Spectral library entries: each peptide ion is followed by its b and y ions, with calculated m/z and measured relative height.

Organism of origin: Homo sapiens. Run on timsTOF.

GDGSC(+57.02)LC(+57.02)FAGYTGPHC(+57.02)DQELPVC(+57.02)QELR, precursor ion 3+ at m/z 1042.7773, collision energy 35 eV
451.23	75	y7 2+
477.14	51	b5
590.22	47	b6
705.33	24	y5
750.25	68	b7
897.32	44	b8
901.46	90	y7
968.36	44	b9
969.94	92	y16 2+
1014.54	70	y8
1056.90	83	b19 2+
1079.99	32	y18 2+
1113.44	51	b20 2+
1189.04	82	y20 2+
1211.50	79	b22 2+
1269.05	44	y21 2+
1271.64	100	y10
1325.60	44	y22 2+
1355.54	34	b24 2+

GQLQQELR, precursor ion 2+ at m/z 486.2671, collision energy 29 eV
288.20	89	y2
299.17	41	b3
417.25	55	y3
545.30	70	y4
555.29	60	b5
673.36	100	y5
786.45	65	y6

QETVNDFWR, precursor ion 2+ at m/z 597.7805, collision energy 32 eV
258.11	34	b2
361.20	58	y2
458.22	46	b4
508.27	92	y3
572.27	30	b5
623.29	75	y4
687.29	27	b6
737.34	100	y5
836.40	67	y6
937.45	50	y7
1066.50	21	y8